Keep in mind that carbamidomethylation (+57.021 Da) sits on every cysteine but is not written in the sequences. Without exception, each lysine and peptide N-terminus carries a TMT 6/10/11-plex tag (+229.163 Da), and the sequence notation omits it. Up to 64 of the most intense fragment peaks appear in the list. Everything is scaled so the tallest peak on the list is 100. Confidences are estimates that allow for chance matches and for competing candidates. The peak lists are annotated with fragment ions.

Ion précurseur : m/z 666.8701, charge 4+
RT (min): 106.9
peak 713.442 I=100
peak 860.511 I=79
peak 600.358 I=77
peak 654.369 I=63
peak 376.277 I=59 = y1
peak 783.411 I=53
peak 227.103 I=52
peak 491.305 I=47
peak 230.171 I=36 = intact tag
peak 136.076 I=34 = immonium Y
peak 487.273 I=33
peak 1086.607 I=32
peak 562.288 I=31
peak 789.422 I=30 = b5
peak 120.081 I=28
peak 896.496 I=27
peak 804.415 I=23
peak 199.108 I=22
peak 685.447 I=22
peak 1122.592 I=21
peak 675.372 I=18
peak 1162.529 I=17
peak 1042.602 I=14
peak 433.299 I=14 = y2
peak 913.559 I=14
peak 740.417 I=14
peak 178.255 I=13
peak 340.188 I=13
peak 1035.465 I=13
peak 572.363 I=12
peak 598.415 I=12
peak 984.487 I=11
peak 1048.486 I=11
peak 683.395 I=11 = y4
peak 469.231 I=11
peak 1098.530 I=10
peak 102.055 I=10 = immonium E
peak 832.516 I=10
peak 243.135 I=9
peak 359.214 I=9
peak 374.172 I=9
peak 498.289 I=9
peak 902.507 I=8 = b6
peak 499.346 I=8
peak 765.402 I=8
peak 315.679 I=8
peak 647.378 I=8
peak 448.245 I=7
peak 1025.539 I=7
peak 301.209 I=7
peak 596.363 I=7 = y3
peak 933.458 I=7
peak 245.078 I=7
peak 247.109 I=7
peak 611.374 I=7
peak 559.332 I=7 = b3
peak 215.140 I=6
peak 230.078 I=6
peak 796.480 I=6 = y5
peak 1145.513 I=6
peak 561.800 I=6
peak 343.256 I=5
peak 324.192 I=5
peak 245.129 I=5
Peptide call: SLETEIPGTNLENLQLSYGK
Estimated confidence: high, 90%
Chemical formula: C112[13C]8H196N26[15N]2O39
Calculated mass: 2663.4424 Da
Matched intensity: 17%
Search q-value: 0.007
Protein: Uncharacterized protein (Dhaf_2778, B8FX83)
Residues: 50-69
Measured neutral mass: 2663.451 Da

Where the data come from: Material from Desulfitobacterium hafniense DCB-2 was analysed. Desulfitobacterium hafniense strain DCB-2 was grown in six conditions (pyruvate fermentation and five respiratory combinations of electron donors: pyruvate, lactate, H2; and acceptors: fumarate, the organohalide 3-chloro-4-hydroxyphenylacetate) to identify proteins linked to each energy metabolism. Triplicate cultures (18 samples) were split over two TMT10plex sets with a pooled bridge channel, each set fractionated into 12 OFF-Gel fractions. Experimental condition: strain: DCB-2; material: cells; extract: OFF-Gel peptide fraction; fraction: 01. Proteins were subjected to digestion with trypsin. Run on Orbitrap Fusion Lumos, fragmented with HCD.